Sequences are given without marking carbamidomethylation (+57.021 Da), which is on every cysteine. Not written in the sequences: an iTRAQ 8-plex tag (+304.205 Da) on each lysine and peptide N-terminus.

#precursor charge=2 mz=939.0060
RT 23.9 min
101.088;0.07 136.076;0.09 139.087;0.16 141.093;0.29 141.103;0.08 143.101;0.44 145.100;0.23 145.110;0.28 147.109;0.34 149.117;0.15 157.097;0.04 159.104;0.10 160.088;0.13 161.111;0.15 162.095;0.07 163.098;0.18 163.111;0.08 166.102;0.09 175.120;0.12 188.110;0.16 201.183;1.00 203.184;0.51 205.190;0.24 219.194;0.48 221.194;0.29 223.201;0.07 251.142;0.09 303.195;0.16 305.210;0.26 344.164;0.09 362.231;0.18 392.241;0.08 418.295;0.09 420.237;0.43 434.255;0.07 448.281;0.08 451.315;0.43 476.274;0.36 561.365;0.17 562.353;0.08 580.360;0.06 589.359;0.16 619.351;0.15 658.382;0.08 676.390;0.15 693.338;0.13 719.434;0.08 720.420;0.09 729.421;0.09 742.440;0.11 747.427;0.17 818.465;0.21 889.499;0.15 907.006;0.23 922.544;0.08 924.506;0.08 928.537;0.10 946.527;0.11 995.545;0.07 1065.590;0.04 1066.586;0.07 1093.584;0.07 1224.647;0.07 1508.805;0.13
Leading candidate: GNLSAAAGFGM[+15.9949]EK
Probability correct: 0.99
Competing matches: n/a
PTMs: oxidation on M11 | Chemical formula: C67[13C]14H133N21[15N]2O25S | Monoisotopic mass: 1875.9974 Da | Precursor error: +0.0 ppm | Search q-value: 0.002 | Taxon: Microcystis aeruginosa | Order not fixed by the main ion series: G10-M11
Labelled peaks: 451.32 -> y1; 476.27 -> b2; 305.21 -> intact tag; 907.01 -> parent-CH4SO 2+; 818.47 -> b6; 362.23 -> b1; 747.43 -> b5; 561.37 -> a3; 589.36 -> b3; 676.39 -> b4; 889.50 -> b7; 946.53 -> b8; 720.42 -> y4-CH4SO; 729.42 -> b5-H2O; 562.35 -> y2-H2O; 924.51 -> y6-CH4SO; 719.43 -> a5; 658.38 -> b4-H2O; 448.28 -> a2; 995.55 -> y7-CH4SO; 1093.58 -> b9; 1224.65 -> y10-CH4SO; 1066.59 -> y8-CH4SO; 580.36 -> y2; 1065.59 -> a9

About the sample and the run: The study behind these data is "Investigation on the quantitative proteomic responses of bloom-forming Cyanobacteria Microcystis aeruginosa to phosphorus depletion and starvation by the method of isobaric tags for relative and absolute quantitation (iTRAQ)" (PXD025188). In terms of species, the sample is from Microcystis aeruginosa. Sample details: strain: FACHB-905; material: cells; medium: BG-11 with varied phosphorus; time: 7 days; mixed conditions: phosphorus 5.4 mg/L (2 replicates), 0.054 mg/L (3 replicates), 0 mg/L (3 replicates); fraction: SCX fraction 7. Digestion of the proteins employed trypsin. MS instrument: Q Exactive HF | fragmentation: HCD.